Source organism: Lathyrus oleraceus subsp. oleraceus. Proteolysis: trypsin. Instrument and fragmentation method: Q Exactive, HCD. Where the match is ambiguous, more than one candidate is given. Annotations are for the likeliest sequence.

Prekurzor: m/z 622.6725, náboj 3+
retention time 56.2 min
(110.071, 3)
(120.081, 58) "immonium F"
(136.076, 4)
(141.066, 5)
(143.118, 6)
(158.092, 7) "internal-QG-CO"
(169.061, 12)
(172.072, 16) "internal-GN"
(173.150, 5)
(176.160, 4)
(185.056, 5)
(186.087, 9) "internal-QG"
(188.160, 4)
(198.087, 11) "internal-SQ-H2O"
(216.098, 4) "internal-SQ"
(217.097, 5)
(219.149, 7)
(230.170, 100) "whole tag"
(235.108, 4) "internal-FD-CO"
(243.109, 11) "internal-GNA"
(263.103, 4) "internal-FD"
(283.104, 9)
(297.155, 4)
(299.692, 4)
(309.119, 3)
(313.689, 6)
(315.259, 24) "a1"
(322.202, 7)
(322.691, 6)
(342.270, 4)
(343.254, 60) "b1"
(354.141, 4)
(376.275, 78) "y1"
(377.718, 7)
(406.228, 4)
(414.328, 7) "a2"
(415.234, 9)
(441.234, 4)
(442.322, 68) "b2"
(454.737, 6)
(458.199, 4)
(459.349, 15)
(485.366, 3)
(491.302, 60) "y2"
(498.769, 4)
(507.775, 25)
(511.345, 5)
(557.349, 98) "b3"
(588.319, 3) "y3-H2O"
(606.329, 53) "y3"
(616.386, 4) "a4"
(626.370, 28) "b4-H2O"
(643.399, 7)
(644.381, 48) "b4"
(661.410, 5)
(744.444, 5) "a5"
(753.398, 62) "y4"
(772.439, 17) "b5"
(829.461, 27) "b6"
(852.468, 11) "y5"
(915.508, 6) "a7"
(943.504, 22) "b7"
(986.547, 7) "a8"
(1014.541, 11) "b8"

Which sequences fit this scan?
[+229.1629]-IVN[+0.9840]SQGNAVFDDK[+229.1629], secure, 99%

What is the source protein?
Cupin type-1 domain-containing protein (KIW84_061704, A0A9D4W4Y0, Pisum sativum), residues 478 to 490.

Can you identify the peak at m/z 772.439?
It is b5 at m/z 772.439: the first 5 residues (IVNSQ), charge 1+.